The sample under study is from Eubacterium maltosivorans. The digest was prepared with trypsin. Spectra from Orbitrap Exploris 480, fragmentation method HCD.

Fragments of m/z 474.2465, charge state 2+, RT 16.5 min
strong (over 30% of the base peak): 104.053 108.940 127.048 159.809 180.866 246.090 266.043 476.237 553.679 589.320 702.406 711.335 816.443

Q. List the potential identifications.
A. MNILAEEK
Match confidence: confident

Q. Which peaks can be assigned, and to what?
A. 104.053 -> immonium M, 246.090 -> b2, 476.237 -> y4, 589.320 -> y5, 702.406 -> y6, 816.443 -> y7

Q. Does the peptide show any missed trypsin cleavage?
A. There are none.

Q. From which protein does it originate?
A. Nickel ABC transporter, nickel/metallophore periplasmic binding protein (nikA, A0A4P9C5U5), residues 400 to 407.

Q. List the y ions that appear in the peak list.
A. y4, y5, y6 and y7.